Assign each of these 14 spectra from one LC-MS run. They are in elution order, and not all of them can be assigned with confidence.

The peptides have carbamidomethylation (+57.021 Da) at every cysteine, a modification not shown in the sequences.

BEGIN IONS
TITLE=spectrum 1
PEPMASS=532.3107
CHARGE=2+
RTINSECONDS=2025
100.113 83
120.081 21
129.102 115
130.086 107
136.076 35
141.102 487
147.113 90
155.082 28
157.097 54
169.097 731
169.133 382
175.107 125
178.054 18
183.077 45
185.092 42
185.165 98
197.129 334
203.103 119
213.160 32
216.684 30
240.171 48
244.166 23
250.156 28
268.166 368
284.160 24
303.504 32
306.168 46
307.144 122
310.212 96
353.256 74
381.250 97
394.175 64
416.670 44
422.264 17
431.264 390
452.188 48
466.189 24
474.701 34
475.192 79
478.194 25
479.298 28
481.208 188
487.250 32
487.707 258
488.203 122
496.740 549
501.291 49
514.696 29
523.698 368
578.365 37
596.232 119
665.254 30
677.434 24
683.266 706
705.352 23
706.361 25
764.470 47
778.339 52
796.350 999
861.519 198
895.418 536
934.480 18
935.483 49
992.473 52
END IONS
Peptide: TTPSVVGFKK, probability 0.90
Bond coverage: 6 of 9
Order not shown by the fragments: G7-K9
Interpreted peaks: 147.113 [y1]; 479.298 [y4]; 578.365 [y5]; 677.434 [y6]; 764.470 [y7]; 861.519 [y8]; 431.264 [y8++]; 203.103 [b2]; 129.102 [y1-H2O]; 130.086 [y1-NH3]; 185.092 [b2-H2O]; 175.107 [a2]; 120.081 [imm F]

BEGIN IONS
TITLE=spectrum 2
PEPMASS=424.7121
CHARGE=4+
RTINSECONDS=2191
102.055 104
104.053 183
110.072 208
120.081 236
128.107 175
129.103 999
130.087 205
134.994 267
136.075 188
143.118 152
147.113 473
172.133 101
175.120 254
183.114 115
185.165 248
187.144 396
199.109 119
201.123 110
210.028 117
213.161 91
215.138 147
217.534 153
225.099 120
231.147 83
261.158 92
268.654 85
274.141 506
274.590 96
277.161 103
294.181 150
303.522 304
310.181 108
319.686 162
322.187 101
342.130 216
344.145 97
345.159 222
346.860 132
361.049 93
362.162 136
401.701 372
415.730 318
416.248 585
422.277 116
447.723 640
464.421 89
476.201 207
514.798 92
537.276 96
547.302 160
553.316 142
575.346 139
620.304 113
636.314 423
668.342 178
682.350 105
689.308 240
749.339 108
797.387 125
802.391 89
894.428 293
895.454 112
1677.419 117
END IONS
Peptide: SHHNVGGLPEDMKFK, probability 0.99
Bond coverage: 11 of 14
Order not shown by the fragments: S1-H2, V5-G7
Interpreted peaks: 147.113 [y1]; 294.181 [y2]; 422.277 [y3]; 553.316 [y4]; 277.161 [y4++]; 668.342 [y5]; 797.387 [y6]; 894.428 [y7]; 447.723 [y7++]; 225.099 [b2]; 362.162 [b3]; 476.201 [b4]; 689.308 [b7]; 345.159 [b7++]; 802.391 [b8]; 401.701 [b8++]; 129.103 [y1-H2O]; 130.087 [y1-NH3]; 344.145 [b3-H2O]; 342.130 [int(PED)]; 102.055 [imm E]; 104.053 [imm M]; 110.072 [imm H]; 120.081 [imm F]

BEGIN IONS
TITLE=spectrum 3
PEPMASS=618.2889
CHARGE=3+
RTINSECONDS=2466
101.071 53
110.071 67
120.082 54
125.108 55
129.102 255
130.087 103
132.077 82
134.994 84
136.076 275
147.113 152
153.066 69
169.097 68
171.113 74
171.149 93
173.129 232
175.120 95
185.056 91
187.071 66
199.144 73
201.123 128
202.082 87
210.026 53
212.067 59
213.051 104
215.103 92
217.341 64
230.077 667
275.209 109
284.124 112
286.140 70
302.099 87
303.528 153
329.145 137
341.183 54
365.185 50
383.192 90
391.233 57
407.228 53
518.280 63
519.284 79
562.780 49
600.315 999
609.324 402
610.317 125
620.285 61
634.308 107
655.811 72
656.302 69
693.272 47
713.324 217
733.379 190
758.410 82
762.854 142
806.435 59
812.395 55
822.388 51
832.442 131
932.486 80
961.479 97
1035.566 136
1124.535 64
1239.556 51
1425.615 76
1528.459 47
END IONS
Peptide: DNVVDADYEVVDEDKK, probability 0.99
Bond coverage: 13 of 15
Order not shown by the fragments: D1-N2, E13-D14
Interpreted peaks: 147.113 [y1]; 275.209 [y2]; 519.284 [y4]; 634.308 [y5]; 733.379 [y6]; 832.442 [y7]; 961.479 [y8]; 1124.535 [y9]; 562.780 [y9++]; 1239.556 [y10]; 620.285 [y10++]; 655.811 [y11++]; 1425.615 [y12]; 713.324 [y12++]; 762.854 [y13++]; 812.395 [y14++]; 230.077 [b2]; 329.145 [b3]; 129.102 [y1-H2O]; 130.087 [y1-NH3]; 212.067 [b2-H2O]; 213.051 [b2-NH3]; 202.082 [a2]; 286.140 [int(VDA)]; 302.099 [int(DAD)]; 136.076 [imm Y]

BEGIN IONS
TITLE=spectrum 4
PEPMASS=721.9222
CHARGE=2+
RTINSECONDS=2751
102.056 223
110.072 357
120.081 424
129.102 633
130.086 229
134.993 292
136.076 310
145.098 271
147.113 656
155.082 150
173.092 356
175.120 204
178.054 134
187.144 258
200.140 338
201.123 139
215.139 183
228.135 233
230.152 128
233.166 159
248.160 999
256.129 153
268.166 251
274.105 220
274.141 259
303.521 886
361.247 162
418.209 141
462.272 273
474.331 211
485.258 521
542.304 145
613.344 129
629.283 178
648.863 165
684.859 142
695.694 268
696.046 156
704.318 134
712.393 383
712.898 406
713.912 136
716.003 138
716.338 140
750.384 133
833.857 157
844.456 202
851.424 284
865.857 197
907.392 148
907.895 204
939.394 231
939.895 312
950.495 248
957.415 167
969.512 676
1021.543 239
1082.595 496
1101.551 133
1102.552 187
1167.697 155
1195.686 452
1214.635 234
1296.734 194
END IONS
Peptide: RAGINTVQELITK, probability 0.90
Bond coverage: 5 of 12
Order not shown by the fragments: R1-T6, V7-E9
Interpreted peaks: 147.113 [y1]; 248.160 [y2]; 361.247 [y3]; 474.331 [y4]; 613.344 [b6]; 969.512 [b9]; 485.258 [b9++]; 1082.595 [b10]; 1195.686 [b11]; 1296.734 [b12]; 648.863 [b12++]; 129.102 [y1-H2O]; 130.086 [y1-NH3]; 230.152 [y2-H2O]; 102.056 [imm E]

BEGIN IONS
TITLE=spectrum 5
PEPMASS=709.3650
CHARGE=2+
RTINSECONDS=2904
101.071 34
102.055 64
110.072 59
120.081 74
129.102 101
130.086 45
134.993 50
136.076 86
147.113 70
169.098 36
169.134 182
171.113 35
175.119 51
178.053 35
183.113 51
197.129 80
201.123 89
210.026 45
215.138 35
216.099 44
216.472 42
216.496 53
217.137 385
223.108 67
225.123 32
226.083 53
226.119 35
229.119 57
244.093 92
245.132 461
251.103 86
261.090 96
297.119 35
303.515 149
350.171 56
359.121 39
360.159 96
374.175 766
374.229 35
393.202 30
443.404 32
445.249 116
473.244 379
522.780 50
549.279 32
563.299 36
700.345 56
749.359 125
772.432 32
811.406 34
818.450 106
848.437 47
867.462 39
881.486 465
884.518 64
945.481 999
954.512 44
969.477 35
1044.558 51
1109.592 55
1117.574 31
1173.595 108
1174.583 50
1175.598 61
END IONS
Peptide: IMEVPVGEAM[Oxidation]LGR, probability 0.99
Bond coverage: 7 of 12
Order not shown by the fragments: I1-M2, G7-E8, A9-G12
Interpreted peaks: 175.119 [y1]; 563.299 [y5]; 749.359 [y7]; 848.437 [y8]; 945.481 [y9]; 1044.558 [y10]; 522.780 [y10++]; 1173.595 [y11]; 245.132 [b2]; 374.175 [b3]; 473.244 [b4]; 881.486 [y9-CH4SO]; 1109.592 [y11-CH4SO]; 217.137 [a2]; 445.249 [a4]; 169.134 [int(VP-CO)]; 171.113 [int(LG)]; 197.129 [int(VP)]; 201.123 [int(EV-CO)]; 229.119 [int(EV)]; 261.090 [int(ME)]; 360.159 [int(MEV)]; 102.055 [imm E]

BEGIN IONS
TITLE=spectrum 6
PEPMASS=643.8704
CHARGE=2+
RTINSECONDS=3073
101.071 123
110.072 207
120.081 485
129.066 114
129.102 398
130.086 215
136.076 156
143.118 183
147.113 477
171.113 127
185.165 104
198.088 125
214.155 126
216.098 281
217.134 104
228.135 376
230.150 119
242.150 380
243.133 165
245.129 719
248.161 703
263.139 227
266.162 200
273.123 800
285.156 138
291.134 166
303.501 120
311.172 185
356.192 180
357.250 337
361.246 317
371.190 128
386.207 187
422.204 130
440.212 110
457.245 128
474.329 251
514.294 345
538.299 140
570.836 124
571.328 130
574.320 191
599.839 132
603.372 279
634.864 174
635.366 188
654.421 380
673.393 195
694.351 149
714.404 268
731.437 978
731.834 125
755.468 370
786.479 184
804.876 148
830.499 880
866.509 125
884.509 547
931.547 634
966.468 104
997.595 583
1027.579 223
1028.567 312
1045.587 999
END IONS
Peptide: AGINTVQELITK, probability 0.99
Bond coverage: 10 of 11
Order not shown by the fragments: A1-G2
Interpreted peaks: 147.113 [y1]; 248.161 [y2]; 361.246 [y3]; 474.329 [y4]; 603.372 [y5]; 731.437 [y6]; 830.499 [y7]; 931.547 [y8]; 1045.587 [y9]; 129.066 [b2]; 242.150 [b3]; 356.192 [b4]; 457.245 [b5]; 129.102 [y1-H2O]; 130.086 [y1-NH3]; 230.150 [y2-H2O]; 714.404 [y6-NH3]; 1027.579 [y9-H2O]; 1028.567 [y9-NH3]; 514.294 [y9-H2O++]; 570.836 [y10-H2O++]; 571.328 [y10-NH3++]; 599.839 [y11-NH3++]; 440.212 [b5-NH3]; 538.299 [b6-H2O]; 101.071 [a2]; 214.155 [a3]; 634.864 [p-H2O++]; 143.118 [int(GI-CO)]; 171.113 [int(GI)]; 198.088 [int(NT-H2O)]; 216.098 [int(NT)]; 228.135 [int(IN)]; 243.133 [int(EL)]; 285.156 [int(GIN)]; 371.190 [int(QEL)]; 386.207 [int(GINT)]; 635.366 [p-H2O++ 13C]

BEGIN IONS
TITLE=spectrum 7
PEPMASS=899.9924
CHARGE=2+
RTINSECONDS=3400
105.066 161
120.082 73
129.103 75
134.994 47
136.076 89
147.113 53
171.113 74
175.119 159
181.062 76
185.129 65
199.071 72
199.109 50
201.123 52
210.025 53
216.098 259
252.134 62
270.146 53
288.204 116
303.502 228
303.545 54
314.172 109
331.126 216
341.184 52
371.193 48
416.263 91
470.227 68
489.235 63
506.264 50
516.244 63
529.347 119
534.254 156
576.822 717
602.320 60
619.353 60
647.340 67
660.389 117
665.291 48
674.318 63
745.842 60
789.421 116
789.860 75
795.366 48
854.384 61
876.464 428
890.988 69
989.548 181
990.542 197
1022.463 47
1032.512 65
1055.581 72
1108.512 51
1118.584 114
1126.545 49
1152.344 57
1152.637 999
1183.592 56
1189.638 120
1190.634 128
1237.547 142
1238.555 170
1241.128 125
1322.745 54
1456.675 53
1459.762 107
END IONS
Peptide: ALEYGLPPTGGLGIGIDR, probability 0.90
Bond coverage: 7 of 17
Order not shown by the fragments: A1-L2, P8-D17
Interpreted peaks: 175.119 [y1]; 1055.581 [y11]; 1152.637 [y12]; 576.822 [y12++]; 1322.745 [y14]; 185.129 [b2]; 314.172 [b3]; 534.254 [b5]; 647.340 [b6]; 516.244 [b5-H2O]; 506.264 [a5]; 890.988 [p-H2O++]; 216.098 [int(TGG)]; 136.076 [imm Y]

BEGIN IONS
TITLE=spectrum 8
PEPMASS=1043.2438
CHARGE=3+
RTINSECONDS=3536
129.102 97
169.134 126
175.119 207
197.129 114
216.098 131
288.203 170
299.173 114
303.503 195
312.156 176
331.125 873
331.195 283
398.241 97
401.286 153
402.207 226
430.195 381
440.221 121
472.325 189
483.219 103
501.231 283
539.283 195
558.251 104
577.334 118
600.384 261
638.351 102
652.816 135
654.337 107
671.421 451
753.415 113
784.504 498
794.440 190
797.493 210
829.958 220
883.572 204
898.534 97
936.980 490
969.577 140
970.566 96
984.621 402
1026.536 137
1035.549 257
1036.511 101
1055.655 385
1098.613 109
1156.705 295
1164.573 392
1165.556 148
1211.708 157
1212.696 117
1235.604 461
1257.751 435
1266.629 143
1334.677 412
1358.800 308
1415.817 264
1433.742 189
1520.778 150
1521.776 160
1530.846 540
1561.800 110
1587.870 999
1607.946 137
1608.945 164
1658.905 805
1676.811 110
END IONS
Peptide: KLGM[Oxidation]TQVFAADGSVVPVTVIEATPNVVLQK, probability 0.60
Interpreted peaks: 797.493 [y7]; 898.534 [y8]; 969.577 [y9]; 1098.613 [y10]; 1211.708 [y11]; 1607.946 [y15]; 1235.604 [b12]; 1520.778 [b15]; 129.102 [y1-H2O]; 652.816 [b13-H2O++]; 1521.776 [b15 13C]; 1608.945 [y15 13C]

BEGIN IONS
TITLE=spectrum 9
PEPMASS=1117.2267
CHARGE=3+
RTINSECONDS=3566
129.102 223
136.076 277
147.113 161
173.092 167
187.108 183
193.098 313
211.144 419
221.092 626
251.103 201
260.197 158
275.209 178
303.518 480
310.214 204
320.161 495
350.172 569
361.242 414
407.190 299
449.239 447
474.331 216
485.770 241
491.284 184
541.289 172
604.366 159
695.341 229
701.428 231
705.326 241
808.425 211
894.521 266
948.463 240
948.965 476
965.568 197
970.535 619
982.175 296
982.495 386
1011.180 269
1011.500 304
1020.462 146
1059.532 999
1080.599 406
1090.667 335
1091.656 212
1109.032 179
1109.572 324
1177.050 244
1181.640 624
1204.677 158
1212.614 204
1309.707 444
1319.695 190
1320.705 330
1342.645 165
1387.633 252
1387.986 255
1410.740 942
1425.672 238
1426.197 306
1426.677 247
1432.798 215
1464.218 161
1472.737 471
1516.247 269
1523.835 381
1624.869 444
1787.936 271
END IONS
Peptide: GYVSPYM[Oxidation]ITDTDKMEAVLDNPYILITDKK, probability 0.55; alternatively GYVSPYMITDTDKM[Oxidation]EAVLDNPYILITDKK, probability 0.30
Too few site-determining ions to place the modification firmly.
Interpreted peaks under the best match: 147.113 [y1]; 275.209 [y2]; 491.284 [y4]; 604.366 [y5]; 1090.667 [y9]; 1204.677 [y10]; 1319.695 [y11]; 1432.798 [y12]; 221.092 [b2]; 320.161 [b3]; 407.190 [b4]; 129.102 [y1-H2O]; 187.108 [y3-NH3++]; 193.098 [a2]; 136.076 [imm Y]

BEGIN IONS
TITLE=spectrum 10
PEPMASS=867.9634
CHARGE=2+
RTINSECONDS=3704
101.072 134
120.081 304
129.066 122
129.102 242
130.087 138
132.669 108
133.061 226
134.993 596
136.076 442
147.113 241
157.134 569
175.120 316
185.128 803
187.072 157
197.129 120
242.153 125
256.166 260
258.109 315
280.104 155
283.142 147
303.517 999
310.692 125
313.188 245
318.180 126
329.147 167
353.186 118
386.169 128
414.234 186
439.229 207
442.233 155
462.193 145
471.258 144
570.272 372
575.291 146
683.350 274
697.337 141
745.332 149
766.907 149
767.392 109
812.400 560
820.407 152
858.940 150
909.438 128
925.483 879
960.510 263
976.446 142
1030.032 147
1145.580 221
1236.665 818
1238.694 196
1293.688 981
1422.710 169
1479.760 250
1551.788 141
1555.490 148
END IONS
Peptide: ALAGEGPTLIEIMTYR, probability 0.99
Bond coverage: 11 of 15
Order not shown by the fragments: A1-L2, P7-L9, T14-Y15
Interpreted peaks: 175.120 [y1]; 439.229 [y3]; 570.272 [y4]; 683.350 [y5]; 812.400 [y6]; 925.483 [y7]; 1236.665 [y10]; 1293.688 [y11]; 1479.760 [y13]; 185.128 [b2]; 256.166 [b3]; 313.188 [b4]; 442.233 [b5]; 767.392 [y14-NH3++]; 157.134 [a2]; 414.234 [a5]; 101.072 [int(AG-CO)]; 129.066 [int(AG)]; 187.072 [int(GE)]; 258.109 [int(AGE)]; 136.076 [imm Y]

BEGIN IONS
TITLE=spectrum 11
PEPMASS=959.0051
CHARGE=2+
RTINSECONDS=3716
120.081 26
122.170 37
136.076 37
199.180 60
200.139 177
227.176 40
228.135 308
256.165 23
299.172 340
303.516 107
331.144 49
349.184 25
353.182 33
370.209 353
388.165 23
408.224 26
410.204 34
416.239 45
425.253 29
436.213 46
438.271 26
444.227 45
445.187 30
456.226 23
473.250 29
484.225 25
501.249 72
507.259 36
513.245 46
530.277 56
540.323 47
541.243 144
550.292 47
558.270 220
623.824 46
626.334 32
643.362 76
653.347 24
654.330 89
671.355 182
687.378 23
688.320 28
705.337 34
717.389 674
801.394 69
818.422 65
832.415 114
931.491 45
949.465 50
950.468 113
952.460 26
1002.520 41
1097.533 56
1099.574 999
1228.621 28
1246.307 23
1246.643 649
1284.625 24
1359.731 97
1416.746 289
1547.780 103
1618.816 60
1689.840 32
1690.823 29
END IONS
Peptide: NIAAMGIFPAVDPLASSSR, probability 0.99
Bond coverage: 13 of 18
Order not shown by the fragments: N1-I2, P13-A15, S17-R19
Interpreted peaks: 349.184 [y3]; 436.213 [y4]; 717.389 [y7]; 832.415 [y8]; 931.491 [y9]; 1002.520 [y10]; 1099.574 [y11]; 550.292 [y11++]; 1246.643 [y12]; 623.824 [y12++]; 1359.731 [y13]; 1416.746 [y14]; 1547.780 [y15]; 1618.816 [y16]; 228.135 [b2]; 299.172 [b3]; 370.209 [b4]; 501.249 [b5]; 558.270 [b6]; 671.355 [b7]; 818.422 [b8]; 1228.621 [y12-H2O]; 353.182 [b4-NH3]; 484.225 [b5-NH3]; 541.243 [b6-NH3]; 653.347 [b7-H2O]; 654.330 [b7-NH3]; 801.394 [b8-NH3]; 200.139 [a2]; 473.250 [a5]; 530.277 [a6]; 643.362 [a7]; 256.165 [int(IAA)]; 331.144 [int(AAMG)]; 120.081 [imm F]

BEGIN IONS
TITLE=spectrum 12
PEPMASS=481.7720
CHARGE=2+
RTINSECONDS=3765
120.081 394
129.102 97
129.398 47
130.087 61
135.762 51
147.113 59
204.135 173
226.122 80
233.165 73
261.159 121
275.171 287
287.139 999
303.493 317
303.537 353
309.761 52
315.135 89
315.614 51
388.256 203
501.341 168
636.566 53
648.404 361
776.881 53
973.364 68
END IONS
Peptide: DAQLFIQK, probability 0.80
Interpreted peaks: 147.113 [y1]; 275.171 [y2]; 388.256 [y3]; 648.404 [y5]; 129.102 [y1-H2O]; 130.087 [y1-NH3]; 287.139 [a3]; 233.165 [int(LF-CO)]; 261.159 [int(LF)]; 120.081 [imm F]

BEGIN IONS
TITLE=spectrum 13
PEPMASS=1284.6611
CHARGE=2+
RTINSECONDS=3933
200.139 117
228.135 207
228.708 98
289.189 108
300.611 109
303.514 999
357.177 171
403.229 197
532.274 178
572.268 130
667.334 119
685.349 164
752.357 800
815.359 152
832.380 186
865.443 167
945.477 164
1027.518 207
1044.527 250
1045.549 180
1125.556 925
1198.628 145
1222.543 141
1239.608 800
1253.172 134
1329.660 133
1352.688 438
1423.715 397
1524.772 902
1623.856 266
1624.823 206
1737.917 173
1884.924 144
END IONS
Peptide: NLEQSLM[Oxidation]LVTALNPYIGYENAAK, probability 0.99
Bond coverage: 16 of 22
Order not shown by the fragments: N1-L2, Q4-S5, P14-Y15, G17-Y18, A21-K23
Interpreted peaks: 289.189 [y3]; 403.229 [y4]; 532.274 [y5]; 752.357 [y7]; 865.443 [y8]; 1125.556 [y10]; 1239.608 [y11]; 1352.688 [y12]; 1423.715 [y13]; 1524.772 [y14]; 1623.856 [y15]; 228.135 [b2]; 357.177 [b3]; 572.268 [b5]; 685.349 [b6]; 832.380 [b7]; 945.477 [b8]; 1044.527 [b9]; 667.334 [b6-H2O]; 815.359 [b7-NH3]; 1027.518 [b9-NH3]; 1198.628 [b11-H2O]; 200.139 [a2]

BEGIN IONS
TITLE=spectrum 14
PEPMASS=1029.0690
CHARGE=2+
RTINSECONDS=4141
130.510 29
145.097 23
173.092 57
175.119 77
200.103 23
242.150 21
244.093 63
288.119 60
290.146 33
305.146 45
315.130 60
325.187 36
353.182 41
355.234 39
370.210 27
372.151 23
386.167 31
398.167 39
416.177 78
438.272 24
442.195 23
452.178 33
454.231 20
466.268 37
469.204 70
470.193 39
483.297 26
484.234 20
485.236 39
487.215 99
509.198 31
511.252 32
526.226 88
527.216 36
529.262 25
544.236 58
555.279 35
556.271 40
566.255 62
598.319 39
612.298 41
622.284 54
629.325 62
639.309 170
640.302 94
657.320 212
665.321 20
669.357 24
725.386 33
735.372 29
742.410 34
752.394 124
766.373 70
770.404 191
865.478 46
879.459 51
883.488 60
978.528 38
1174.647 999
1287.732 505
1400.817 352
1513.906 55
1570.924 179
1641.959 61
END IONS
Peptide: TADQAGLIIPVVITVFEDR, probability 0.99
Bond coverage: 15 of 18
Order not shown by the fragments: T1-A2, P10-V11, F16-E17
Interpreted peaks: 175.119 [y1]; 290.146 [y2]; 566.255 [y4]; 665.321 [y5]; 766.373 [y6]; 879.459 [y7]; 978.528 [y8]; 1174.647 [y10]; 1287.732 [y11]; 1400.817 [y12]; 1513.906 [y13]; 1570.924 [y14]; 1641.959 [y15]; 173.092 [b2]; 288.119 [b3]; 416.177 [b4]; 487.215 [b5]; 544.236 [b6]; 657.320 [b7]; 770.404 [b8]; 883.488 [b9]; 398.167 [b4-H2O]; 469.204 [b5-H2O]; 470.193 [b5-NH3]; 526.226 [b6-H2O]; 639.309 [b7-H2O]; 752.394 [b8-H2O]; 865.478 [b9-H2O]; 145.097 [a2]; 629.325 [a7]; 742.410 [a8]; 200.103 [int(QA)]; 242.150 [int(AGL)]; 244.093 [int(DQ)]; 315.130 [int(ADQ)]; 355.234 [int(AGLI)]; 370.210 [int(QAGL)]; 372.151 [int(DQAG)]; 386.167 [int(ADQA)]

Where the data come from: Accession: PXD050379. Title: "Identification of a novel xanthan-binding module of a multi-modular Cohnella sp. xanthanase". Sample species: Cohnella sp. Culture supernatants in LDS buffer, short NuPAGE run, in-gel trypsin digestion; nanoLC C18 110 min gradient on Q Exactive HF-X, positive DDA HCD; MaxQuant LFQ. Experimental condition: strain: 56 VKM B-36720; genome: JAZDQE000000000; material: culture supernatant (secretome); extract: in-gel tryptic digest. enzyme=trypsin. Ion dissociation was performed by HCD.